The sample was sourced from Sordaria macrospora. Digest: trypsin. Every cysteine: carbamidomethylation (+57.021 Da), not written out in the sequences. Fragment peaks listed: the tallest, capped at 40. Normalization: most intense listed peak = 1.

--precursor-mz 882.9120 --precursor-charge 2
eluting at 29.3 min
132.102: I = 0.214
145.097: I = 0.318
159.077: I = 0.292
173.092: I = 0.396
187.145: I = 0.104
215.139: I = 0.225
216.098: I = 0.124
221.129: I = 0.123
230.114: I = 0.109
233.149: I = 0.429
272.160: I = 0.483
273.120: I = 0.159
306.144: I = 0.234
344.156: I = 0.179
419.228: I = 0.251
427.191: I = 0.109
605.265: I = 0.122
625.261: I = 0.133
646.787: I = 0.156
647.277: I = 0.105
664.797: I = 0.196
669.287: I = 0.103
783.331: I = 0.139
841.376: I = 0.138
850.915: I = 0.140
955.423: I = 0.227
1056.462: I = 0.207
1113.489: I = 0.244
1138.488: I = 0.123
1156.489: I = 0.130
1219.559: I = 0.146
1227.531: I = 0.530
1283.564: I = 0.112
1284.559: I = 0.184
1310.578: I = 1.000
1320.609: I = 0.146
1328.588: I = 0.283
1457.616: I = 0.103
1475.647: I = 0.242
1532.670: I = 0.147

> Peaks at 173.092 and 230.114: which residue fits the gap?
For a gap of 57.022, the match is glycine (G), with residue mass 57.021.

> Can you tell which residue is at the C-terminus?
That is leucine or isoleucine (L/I).

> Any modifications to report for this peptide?
No, there is none to report.

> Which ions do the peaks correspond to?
{"132.102": "y1", "233.149": "y2", "1219.559": "y12", "1320.609": "y13", "173.092": "b2", "230.114": "b3", "344.156": "b4", "841.376": "b9", "955.423": "b10", "1056.462": "b11", "1113.489": "b12", "1227.531": "b13", "1328.588": "b14", "664.797": "b14²⁺", "1475.647": "b15", "1532.670": "b16", "215.139": "y2-H2O", "272.160": "y3-H2O", "419.228": "y4-H2O", "427.191": "b5-H2O", "605.265": "b13-H2O²⁺", "1310.578": "b14-H2O", "145.097": "a2", "159.077": "int TG", "216.098": "int NT", "273.120": "int GNT", "306.144": "int TFG"}

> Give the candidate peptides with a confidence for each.
TAGNTTGTHNTGNTFGTI
Assignment confidence: 99%
Other candidates: none

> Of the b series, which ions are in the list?
b2, b3, b4, b9, b10, b11, b12, b13, b14, b15 and b16.

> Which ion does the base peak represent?
mz=1310.578; ion=b14-H2O; description=the first 14 residues (TAGNTTGTHNTGNT), charge 1+ after loss of water